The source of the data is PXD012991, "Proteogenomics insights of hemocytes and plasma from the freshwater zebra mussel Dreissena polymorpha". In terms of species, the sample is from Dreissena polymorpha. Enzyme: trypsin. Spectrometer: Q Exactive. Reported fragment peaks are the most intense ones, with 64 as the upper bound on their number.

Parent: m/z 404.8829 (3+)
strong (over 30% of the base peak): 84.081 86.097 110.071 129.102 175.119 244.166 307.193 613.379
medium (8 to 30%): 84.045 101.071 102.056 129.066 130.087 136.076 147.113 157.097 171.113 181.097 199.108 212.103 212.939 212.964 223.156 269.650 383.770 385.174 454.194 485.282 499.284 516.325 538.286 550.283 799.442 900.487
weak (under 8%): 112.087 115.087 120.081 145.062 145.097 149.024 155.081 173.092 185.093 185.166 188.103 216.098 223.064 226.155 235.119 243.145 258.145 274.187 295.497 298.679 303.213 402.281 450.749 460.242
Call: AGSPTADPNVRK
Est. probability: 0.99
Modifications: none | Monoisotopic mass: 1211.6258 Da | Precursor error: +0.8 ppm | Share of listed intensity explained: 45% | Bonds covered: 9 of 11 | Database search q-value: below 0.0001 | Source protein: Growth factor receptor-bound protein 2 (DPMN_030915, A0A9D4RHJ1) | Protein positions: 162-173 | Protein's organism: Dreissena polymorpha
Assignments: 84.081 -> K-NH3 immonium, 101.071 -> a2+, 112.087 -> R-NH3 immonium, 129.066 -> b2+, 129.102 -> y1-H2O+, 130.087 -> y1-NH3+, 147.113 -> y1+, 188.103 -> a3+, 216.098 -> b3+, 298.679 -> y5-NH3++, 303.213 -> y2+, 307.193 -> y5++, 385.174 -> internal PTAD, 402.281 -> y3+, 450.749 -> y8++, 516.325 -> y4+, 613.379 -> y5+, 799.442 -> y7+, 900.487 -> y8+